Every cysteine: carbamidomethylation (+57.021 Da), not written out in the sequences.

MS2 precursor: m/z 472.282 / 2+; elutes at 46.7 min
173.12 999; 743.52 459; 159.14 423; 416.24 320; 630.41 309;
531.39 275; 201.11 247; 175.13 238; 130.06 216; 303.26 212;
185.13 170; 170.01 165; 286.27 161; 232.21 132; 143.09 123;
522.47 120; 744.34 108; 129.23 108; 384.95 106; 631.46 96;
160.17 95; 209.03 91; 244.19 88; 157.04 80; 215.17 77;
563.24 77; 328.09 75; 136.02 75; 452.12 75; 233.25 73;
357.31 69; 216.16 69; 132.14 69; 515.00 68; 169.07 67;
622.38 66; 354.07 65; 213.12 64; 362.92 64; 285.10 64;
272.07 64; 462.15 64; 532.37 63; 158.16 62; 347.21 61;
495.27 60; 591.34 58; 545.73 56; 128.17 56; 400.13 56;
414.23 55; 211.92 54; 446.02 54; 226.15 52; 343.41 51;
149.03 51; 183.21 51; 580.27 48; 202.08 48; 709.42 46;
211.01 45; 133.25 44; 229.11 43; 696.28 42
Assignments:
y1 +R	175.13
y2 +Q	303.26
y3 +I	416.24
y4 +D	531.39
y5 +V	630.41
y6 +I	743.52
b2 +SI	201.11
b2-H2O	183.21
a2	173.12
a3	286.27
y4+i	532.37
y5+i	631.46
y6+i	744.34
Match: SIIVDIQR (prob. 0.99)
Monoisotopic mass: 942.5498 Da | Intensity explained: 46% | Protein: Decaprenylphosphoryl-beta-D-ribose oxidase (dprE1, A0R607) | Position in protein: 348-355 | Precursor neutral mass: 942.549 Da

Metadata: Sample species: Mycolicibacterium smegmatis. Whole-cell proteomics of Mycobacterium smegmatis wild type and a nagA deletion mutant grown in 7H9 medium to mid-exponential phase. The study asks how loss of the GlcNAc-6-P deacetylase NagA changes cell wall related protein abundance. The digesting enzyme was trypsin. Instrument = Orbitrap Fusion. Fragment masses are of low resolution, good to about 0.5 m/z.